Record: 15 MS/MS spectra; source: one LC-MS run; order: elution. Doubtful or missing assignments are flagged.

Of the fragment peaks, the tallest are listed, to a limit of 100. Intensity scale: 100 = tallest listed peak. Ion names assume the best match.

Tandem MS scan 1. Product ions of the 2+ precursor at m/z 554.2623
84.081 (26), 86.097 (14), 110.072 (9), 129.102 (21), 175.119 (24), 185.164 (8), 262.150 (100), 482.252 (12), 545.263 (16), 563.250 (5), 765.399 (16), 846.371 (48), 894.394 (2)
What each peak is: {"y1 +R": 175.119, "y2 +S": 262.150, "y5 +PAD": 545.263, "y8 +GYE": 894.394, "b5": 563.250, "b8 +PAD": 846.371}
Candidate sequences:
1. GRGYEPADSR (90%)
Molecular formula: C45H70N16O17
Monoisotopic mass: 1106.5105 Da
Precursor mass error: -0.4 ppm
Neutral mass: 1106.510 Da

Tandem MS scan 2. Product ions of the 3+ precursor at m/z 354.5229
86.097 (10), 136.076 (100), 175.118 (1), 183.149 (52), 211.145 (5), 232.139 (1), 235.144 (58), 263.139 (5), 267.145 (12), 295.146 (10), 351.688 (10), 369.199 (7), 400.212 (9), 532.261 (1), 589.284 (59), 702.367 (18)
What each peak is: {"y1 +R": 175.118, "y2 +G": 232.139, "y3 +H": 369.199, "y4 +Y": 532.261, "y5 +G": 589.284, "y5 2+": 295.146, "y6 +I": 702.367, "y6 2+": 351.688, "y7 2+ +P": 400.212, "y7 3+": 267.145, "b2 +YV": 263.139, "a2": 235.144, "int. PI-CO": 183.149, "int. PI": 211.145, "imm. L/I": 86.097, "imm. Y": 136.076}
Candidate sequences:
1. YVPIGYHGR (99%)
Molecular formula: C50H72N14O12
Monoisotopic mass: 1060.5454 Da
Precursor mass error: +1.4 ppm
Neutral mass: 1060.547 Da

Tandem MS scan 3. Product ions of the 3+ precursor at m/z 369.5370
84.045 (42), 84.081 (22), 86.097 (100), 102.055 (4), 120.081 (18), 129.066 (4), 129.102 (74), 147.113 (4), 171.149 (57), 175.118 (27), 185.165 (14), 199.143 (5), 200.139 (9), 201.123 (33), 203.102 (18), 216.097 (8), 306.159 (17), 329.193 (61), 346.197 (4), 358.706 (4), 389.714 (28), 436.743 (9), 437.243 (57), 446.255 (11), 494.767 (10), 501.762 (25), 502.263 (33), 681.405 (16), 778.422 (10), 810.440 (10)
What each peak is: {"y1 +R": 175.118, "y3 +PG": 329.193, "y6 2+ +SFK": 346.197, "y8 2+ +LS": 446.255, "b2 +TN": 216.097, "y9-NH3 2+": 494.767, "int. LS": 201.123, "imm. K-NH3": 84.081, "imm. L/I": 86.097, "imm. F": 120.081}
Candidate sequences:
1. TNLSSFKPGR (90%)
Molecular formula: C48H79N15O15
Monoisotopic mass: 1105.5880 Da
Precursor mass error: +1.0 ppm
Neutral mass: 1105.589 Da

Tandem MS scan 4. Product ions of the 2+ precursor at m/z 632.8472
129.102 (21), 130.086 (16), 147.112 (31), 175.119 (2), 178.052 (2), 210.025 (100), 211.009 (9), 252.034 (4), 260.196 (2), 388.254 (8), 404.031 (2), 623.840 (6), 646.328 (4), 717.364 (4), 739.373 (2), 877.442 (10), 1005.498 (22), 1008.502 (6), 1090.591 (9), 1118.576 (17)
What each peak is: {"y1 +K": 147.112, "y2 +L": 260.196, "y4 +AG": 388.254, "b7": 877.442, "b9 +AG": 1005.498, "b10 +L": 1118.576, "y1-H2O": 129.102, "y1-NH3": 130.086, "a10": 1090.591, "prec-H2O 2+": 623.840}
Candidate sequences:
1. ITTRFEEAGLK (90%)
Molecular formula: C56H93N15O18
Monoisotopic mass: 1263.6823 Da
Precursor mass error: -1.9 ppm
Neutral mass: 1263.680 Da

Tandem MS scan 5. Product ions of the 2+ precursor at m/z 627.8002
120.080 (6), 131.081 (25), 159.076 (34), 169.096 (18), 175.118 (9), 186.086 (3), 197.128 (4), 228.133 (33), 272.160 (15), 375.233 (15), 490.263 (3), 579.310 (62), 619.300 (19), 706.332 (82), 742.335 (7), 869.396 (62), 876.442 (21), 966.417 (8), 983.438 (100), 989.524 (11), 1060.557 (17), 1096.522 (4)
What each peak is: {"y1 +R": 175.118, "y3 +SL": 375.233, "y4 +D": 490.263, "y5 +E": 619.300, "y6 +S": 706.332, "y7 +Y": 869.396, "y8 +N": 983.438, "y9 +I": 1096.522, "b2 +SA": 159.076, "b3 +I": 272.160, "y8-NH3": 966.417, "a2": 131.081, "int. IN": 228.133}
Candidate sequences:
1. SAINYSEDSLR (99%)
Molecular formula: C52H83N15O21
Monoisotopic mass: 1253.5888 Da
Precursor mass error: -2.3 ppm
Neutral mass: 1253.586 Da

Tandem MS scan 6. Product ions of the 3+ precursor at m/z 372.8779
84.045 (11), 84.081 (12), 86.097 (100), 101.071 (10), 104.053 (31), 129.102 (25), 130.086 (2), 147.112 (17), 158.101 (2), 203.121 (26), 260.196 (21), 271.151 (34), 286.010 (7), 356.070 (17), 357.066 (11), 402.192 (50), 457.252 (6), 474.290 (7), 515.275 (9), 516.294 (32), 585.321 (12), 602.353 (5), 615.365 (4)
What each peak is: {"y1 +K": 147.112, "y2 +L": 260.196, "y4 +VD": 474.290, "y5 +Q": 602.353, "b2 +RN": 271.151, "b3 +M": 402.192, "b4 +I": 515.275, "y1-H2O": 129.102, "y1-NH3": 130.086, "y5-NH3": 585.321, "imm. Q-NH3": 84.045, "imm. K-NH3": 84.081, "imm. L/I": 86.097, "imm. Q": 101.071, "imm. M": 104.053}
Candidate sequences:
1. RNMIQVDLK (99%)
Molecular formula: C47H85N15O14S
Monoisotopic mass: 1115.6121 Da
Precursor mass error: -0.2 ppm
Neutral mass: 1115.612 Da

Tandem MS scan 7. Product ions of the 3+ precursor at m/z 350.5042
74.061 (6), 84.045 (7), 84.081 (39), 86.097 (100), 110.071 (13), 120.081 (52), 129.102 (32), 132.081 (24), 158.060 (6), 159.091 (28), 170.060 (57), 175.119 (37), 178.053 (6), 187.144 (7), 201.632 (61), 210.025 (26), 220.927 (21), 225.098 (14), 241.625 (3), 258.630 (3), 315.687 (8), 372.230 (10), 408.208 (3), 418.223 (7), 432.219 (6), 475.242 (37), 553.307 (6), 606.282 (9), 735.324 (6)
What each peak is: {"y1 +R": 175.119, "y3 +GW": 418.223, "y4 +G": 475.242, "y5 +M": 606.282, "y6 +E": 735.324, "imm. E-H2O": 84.045, "imm. K-NH3": 84.081, "imm. W": 159.091}
Candidate sequences:
1. WKEMGGWR (99%)
Molecular formula: C48H68N14O11S
Monoisotopic mass: 1048.4913 Da
Precursor mass error: -0.5 ppm
Neutral mass: 1048.491 Da

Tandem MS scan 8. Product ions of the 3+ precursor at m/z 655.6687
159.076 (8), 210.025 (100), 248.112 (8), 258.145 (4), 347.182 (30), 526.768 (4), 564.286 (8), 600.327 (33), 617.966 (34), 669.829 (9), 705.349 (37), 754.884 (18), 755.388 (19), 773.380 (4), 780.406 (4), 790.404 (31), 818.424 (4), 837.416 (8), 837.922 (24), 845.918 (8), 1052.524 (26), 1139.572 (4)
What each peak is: {"y7": 818.424, "y9 +PH": 1052.524, "y9 2+": 526.768, "y10 +S": 1139.572, "y12 2+ +AQ": 669.829, "y13 2+ +A": 705.349, "y14 2+ +V": 754.884, "y15 2+ +A": 790.404, "b2 +TG": 159.076, "b3 +V": 258.145, "y16-NH3 2+": 845.918, "y14 2+ 13C": 755.388}
Candidate sequences:
1. TGVQAVAAQSPHGDVMLQR (99%)
Molecular formula: C82H137N27O27S
Monoisotopic mass: 1963.9898 Da
Precursor mass error: -2.8 ppm
Neutral mass: 1963.984 Da

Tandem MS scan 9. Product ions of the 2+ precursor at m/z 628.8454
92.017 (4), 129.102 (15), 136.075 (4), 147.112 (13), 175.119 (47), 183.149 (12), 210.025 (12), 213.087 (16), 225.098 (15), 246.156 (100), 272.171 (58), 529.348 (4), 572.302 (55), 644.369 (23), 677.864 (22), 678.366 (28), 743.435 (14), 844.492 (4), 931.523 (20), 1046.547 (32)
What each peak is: {"y1 +R": 175.119, "y5": 529.348, "y6 +D": 644.369, "y7 +V": 743.435, "y8 +T": 844.492, "y9 +S": 931.523, "y10 +D": 1046.547, "y11 2+ +P": 572.302, "a2": 183.149, "int. PD": 213.087}
Candidate sequences:
1. LPDSTVDAALVR (99%)
Molecular formula: C54H93N15O19
Monoisotopic mass: 1255.6772 Da
Precursor mass error: -0.8 ppm
Neutral mass: 1255.676 Da

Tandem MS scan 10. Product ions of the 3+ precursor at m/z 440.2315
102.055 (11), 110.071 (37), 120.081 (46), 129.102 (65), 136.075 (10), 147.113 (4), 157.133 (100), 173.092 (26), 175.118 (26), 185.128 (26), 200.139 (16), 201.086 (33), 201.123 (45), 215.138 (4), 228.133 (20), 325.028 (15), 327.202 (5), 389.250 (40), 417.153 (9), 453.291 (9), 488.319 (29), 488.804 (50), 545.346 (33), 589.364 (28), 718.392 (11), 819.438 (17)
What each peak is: {"y1 +R": 175.118, "y3 +LT": 389.250, "y4 +V": 488.319, "y5 +T": 589.364, "b4": 417.153, "imm. E": 102.055}
Candidate sequences:
1. C(+57.02)ANAAELTVLTR (90%)
Molecular formula: C54H95N17O19S
Monoisotopic mass: 1317.6711 Da
Precursor mass error: +1.2 ppm
Neutral mass: 1317.673 Da

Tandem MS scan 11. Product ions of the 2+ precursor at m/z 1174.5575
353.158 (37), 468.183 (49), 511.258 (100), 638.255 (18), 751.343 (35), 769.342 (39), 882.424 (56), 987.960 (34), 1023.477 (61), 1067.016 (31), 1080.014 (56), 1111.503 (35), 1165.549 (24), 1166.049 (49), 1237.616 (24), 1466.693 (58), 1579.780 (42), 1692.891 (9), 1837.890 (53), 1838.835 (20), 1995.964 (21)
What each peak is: {"y6": 511.258, "y13": 1237.616, "y15 +ND": 1466.693, "y16 +L": 1579.780, "y20": 1995.964, "y21 2+ +H": 1067.016, "b3 +SQH": 353.158, "b4 +D": 468.183, "b7 +STL": 769.342, "b8 +L": 882.424, "b10 +ND": 1111.503, "b17": 1837.890, "b18 2+ +H": 987.960, "b19 2+ +A": 1023.477, "b20 2+ +I": 1080.014, "b6-H2O": 638.255, "b7-H2O": 751.343, "prec-H2O 2+": 1165.549, "prec-NH3 2+": 1166.049}
Candidate sequences:
1. SQHDSTLLNDGDQVEVVHAIGGG (90%)
Molecular formula: C97H154N30O38
Monoisotopic mass: 2347.1040 Da
Precursor mass error: -1.5 ppm
Neutral mass: 2347.100 Da

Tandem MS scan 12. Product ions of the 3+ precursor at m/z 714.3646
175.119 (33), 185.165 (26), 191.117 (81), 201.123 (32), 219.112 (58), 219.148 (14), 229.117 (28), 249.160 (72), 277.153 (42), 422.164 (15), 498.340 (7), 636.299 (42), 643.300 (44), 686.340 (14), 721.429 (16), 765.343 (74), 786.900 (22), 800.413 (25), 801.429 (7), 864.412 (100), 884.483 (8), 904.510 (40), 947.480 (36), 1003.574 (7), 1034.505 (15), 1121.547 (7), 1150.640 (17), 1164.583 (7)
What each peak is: {"y3 +C(+57.02)DK": 422.164, "y5 +TL": 636.299, "y6 +E": 765.343, "y7 +V": 864.412, "y9 +GI": 1034.505, "y10 +S": 1121.547, "b12": 1164.583}
Candidate sequences:
1. VGKELFTSSASGIVETLC(+57.02)DK (90%)
Molecular formula: C92H153N23O33S
Monoisotopic mass: 2140.0722 Da
Precursor mass error: -0.1 ppm
Neutral mass: 2140.072 Da

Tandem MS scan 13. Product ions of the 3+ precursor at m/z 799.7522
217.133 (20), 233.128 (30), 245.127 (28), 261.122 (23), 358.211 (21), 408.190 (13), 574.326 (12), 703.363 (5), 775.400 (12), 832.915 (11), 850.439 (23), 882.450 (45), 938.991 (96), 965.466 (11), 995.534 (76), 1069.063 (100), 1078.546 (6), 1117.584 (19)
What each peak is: {"y5": 574.326, "y6 +E": 703.363, "y7 +F": 850.439, "y8 +D": 965.466, "y9 +L": 1078.546, "y13 2+": 775.400, "y14 2+ +D": 832.915, "y15 2+ +V": 882.450, "y16 2+ +L": 938.991, "y17 2+ +L": 995.534, "y18 2+ +F": 1069.063, "y19 2+ +P": 1117.584, "b2 +YP": 261.122, "b3 +F": 408.190, "y3-NH3": 358.211, "a2": 233.128, "int. PF-CO": 217.133, "int. PF": 245.127}
Candidate sequences:
1. YPFLLVDRVTDLDFEAQSIR (99%)
Molecular formula: C110H169N27O33
Monoisotopic mass: 2396.2376 Da
Precursor mass error: -1.2 ppm
Neutral mass: 2396.235 Da

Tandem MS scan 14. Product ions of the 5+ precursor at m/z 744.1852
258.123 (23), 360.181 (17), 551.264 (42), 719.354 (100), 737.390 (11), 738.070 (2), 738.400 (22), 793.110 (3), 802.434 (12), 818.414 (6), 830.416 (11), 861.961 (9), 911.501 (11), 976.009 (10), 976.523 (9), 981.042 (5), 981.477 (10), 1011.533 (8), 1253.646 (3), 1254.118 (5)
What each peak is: {"y4": 551.264, "y6 +PA": 719.354, "y6 2+": 360.181, "y7 +V": 818.414, "y8 +Y": 981.477, "b8": 737.390, "b17 2+": 861.961, "b18 2+ +V": 911.501, "b19 2+ +E": 976.009, "b20 2+ +A": 1011.533, "b26-H2O 2+": 1253.646, "b26-NH3 2+": 1254.118}
Candidate sequences:
1. GGTTHLGLPVFNTVKEAVEATGADASVIYVPAPFC(+57.02)K (90%)
Molecular formula: C168H262N42O51S
Monoisotopic mass: 3715.8920 Da
Precursor mass error: -0.6 ppm
Neutral mass: 3715.890 Da

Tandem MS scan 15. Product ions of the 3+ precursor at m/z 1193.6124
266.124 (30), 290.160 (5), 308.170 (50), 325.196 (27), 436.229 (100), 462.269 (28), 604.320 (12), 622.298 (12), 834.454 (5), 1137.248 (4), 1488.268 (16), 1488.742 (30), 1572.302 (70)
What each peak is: {"y4": 462.269, "y5 +C(+57.02)": 622.298, "y7 +LV": 834.454, "y28 2+": 1488.268, "y30 2+ +PA": 1572.302, "b3 +GIH": 308.170, "b4 +Q": 436.229, "b6 +PA": 604.320, "b3-H2O": 290.160, "int. HQ": 266.124}
Candidate sequences:
1. GIHQPAPSFADQAGGNDLLETGIKVIDLVC(+57.02)PFAK (60%)
Neutral mass: 3577.815 Da

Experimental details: Sampled organism(s): Pseudomonas putida KT2440. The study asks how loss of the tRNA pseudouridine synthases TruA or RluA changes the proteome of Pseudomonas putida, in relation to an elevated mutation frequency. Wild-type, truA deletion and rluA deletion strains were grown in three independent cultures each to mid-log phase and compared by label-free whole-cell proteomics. Sample details: strain: PaW85 (KT2440 isogenic); material: whole cells; genotype: wild type; medium: M9 glucose + casamino acids; time: mid-log phase. Proteins were digested with trypsin. Instrument of acquisition: LTQ Orbitrap XL.